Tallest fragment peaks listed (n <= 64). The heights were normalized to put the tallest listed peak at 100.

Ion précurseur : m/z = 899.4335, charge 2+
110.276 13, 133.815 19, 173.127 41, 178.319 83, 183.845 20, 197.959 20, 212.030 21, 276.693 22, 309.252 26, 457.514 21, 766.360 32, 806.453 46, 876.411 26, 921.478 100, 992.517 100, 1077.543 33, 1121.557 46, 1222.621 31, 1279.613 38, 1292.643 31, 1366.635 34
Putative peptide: SLSSGSGTEADAFLQTAR
Match confidence: 90%
Alternative assignments: none close
Modifications: none
Formula: C74H120N22O30
Precursor mass error: -0.9 ppm
Bond coverage: 7 of 17
Neutral mass: 1796.852 Da
Labelled peaks:
ion	m/z
a2	173.127
y7	806.453
y8	921.478
y9	992.517
y10	1121.557
y11	1222.621
y12	1279.613
y13	1366.635

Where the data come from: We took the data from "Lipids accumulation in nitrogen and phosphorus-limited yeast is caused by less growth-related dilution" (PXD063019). Species listed for the study: Yarrowia lipolytica and Rhodotorula toruloides. Experimental condition: strain: IFO0880; material: cells; method: label-free data-dependent acquisition, Orbitrap Fusion Lumos. The protein sample was treated with trypsin for digestion. Note that fragmentation was by HCD.